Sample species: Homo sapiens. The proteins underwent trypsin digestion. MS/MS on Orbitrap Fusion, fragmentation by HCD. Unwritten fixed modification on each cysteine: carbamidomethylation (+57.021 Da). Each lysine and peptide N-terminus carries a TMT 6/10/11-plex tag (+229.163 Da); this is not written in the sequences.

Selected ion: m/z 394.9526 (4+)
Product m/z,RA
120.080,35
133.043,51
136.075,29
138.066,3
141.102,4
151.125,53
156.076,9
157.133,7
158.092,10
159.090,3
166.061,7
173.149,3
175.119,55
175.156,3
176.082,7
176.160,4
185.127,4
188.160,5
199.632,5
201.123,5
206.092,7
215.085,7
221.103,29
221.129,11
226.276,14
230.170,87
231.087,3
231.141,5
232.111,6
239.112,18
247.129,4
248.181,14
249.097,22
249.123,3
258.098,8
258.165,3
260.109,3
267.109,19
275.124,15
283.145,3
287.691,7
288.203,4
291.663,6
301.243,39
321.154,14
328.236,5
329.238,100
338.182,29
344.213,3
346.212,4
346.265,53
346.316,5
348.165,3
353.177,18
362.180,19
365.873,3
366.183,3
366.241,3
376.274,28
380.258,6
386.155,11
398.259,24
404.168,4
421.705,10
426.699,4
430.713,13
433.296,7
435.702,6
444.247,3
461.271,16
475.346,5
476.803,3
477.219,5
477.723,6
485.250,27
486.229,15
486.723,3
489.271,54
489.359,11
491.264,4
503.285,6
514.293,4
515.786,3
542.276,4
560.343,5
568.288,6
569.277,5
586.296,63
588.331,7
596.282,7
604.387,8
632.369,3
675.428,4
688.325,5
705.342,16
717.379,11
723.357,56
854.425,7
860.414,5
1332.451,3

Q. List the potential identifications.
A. VCVEHHTFYR (0.99)

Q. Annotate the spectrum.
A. 329.238: b1; 230.170: whole tag; 586.296: y4; 723.357: y5; 175.119: y1; 489.271: b2; 133.043: C(cam) immonium; 301.243: a1; 120.080: F immonium; 221.103: internal HT-H2O; 136.075: Y immonium; 338.182: y2; 485.250: y3; 249.097: internal EH-H2O; 267.109: internal EH; 362.180: y5 2+; 353.177: y5-H2O 2+; 239.112: internal HT; 461.271: a2; 705.342: y5-H2O; 275.124: internal HH; 486.229: y7-H2O 2+; 321.154: y2-NH3; 430.713: y6 2+; 221.129: internal TF-CO; 717.379: b4; 386.155: internal EHH-H2O; 158.092: y1-NH3; 421.705: y6-H2O 2+; 588.331: b3; 568.288: y4-H2O; 560.343: a3; 569.277: y4-NH3; 860.414: y6; 404.168: internal EHH; 247.129: internal HH-CO; 486.723: y7-NH3 2+; 249.123: internal TF

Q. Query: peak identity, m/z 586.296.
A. The ion y4 gives the peak at m/z 586.296; it corresponds to the last 4 residues (TFYR), charge 1+.

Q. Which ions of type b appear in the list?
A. b1, b2, b3 and b4.

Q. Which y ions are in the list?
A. y1, y2, y3, y4, y5 and y6.